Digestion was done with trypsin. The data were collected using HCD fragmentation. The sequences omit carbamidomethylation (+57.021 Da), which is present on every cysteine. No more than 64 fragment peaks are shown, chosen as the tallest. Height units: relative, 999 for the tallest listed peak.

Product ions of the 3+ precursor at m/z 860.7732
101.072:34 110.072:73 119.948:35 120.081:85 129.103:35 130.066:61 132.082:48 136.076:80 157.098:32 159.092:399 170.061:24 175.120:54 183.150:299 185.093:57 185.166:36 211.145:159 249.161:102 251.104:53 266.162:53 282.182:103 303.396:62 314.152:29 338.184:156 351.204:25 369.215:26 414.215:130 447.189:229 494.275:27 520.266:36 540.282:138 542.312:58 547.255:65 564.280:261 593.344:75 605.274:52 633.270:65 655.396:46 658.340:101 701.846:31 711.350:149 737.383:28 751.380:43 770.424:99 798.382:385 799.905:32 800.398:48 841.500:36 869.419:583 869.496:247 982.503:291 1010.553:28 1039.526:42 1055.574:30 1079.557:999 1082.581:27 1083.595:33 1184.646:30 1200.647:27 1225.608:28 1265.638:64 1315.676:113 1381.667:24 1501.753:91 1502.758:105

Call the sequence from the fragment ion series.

From precursor m/z 860.7732 and charge 3+, the neutral mass comes to 2579.298 Da.

y series from the C-terminal end, starting value H2O + H+ (19.018):
y1 175.120: +156.102 = R
y2 338.184: +163.064 = Y
y4 564.280: +226.096 = a mass that would fit E + P
y5 711.350: +147.070 = F
y6 798.382: +87.032 = S
y7 869.419: +71.037 = A
y8 982.503: +113.084 = L/I
y9 1079.557: +97.054 = P
y10 1265.638: +186.081 = W
Going from the last y ion to the whole peptide (MH+): 1314.67 = unidentified residues

b ladder, starting at 1.007 for a proton, read from the N-terminus:
b? 414.215: +413.208 = unidentified residues
b? 542.312: +128.097 = K
b? 655.396: +113.084 = L/I
b? 770.424: +115.028 = D
b? 869.496: +99.072 = V
b? 1200.647: +331.151 = unidentified residues
b? 1315.676: +115.029 = D
b? 1501.753: +186.077 = W

These singly charged ions give only part of the sequence: [gap 413.208]KLDV[gap 331.151]DWPLASF[gap 226.096]YR. Read L as L or I.

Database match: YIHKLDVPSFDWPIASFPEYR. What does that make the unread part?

Gap 413.208 -> YIH (413.206)
Gap 331.151 -> PSF (331.153)
Gap 226.096 -> PE (226.095)
Calculated mass 2579.285 Da; observed 2579.298 Da.

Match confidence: almost certain
Peaks accounted for:
y1 175.12
y2 338.18
y4 564.28
y5 711.35
y6 798.38
y7 869.42
y8 982.50
y9 1079.56
y9²⁺ 540.28
y10 1265.64
b3 414.22
b4 542.31
b5 655.40
b6 770.42
b7 869.50
b10 1200.65
b11 1315.68
b11²⁺ 658.34
b12 1501.75
b12²⁺ 751.38
b13²⁺ 799.91
y4-NH3 547.26
a2 249.16
a7 841.50
internal PS-CO 157.10
internal PI-CO 183.15
internal PS 185.09
internal PI 211.15
internal HK 266.16
internal PIA 282.18
internal PIAS 369.22
internal PSFD 447.19
internal HKLD 494.28
internal PSFDW 633.27
immonium H 110.07
immonium F 120.08
immonium Y 136.08
immonium W 159.09
b12 13C 1502.76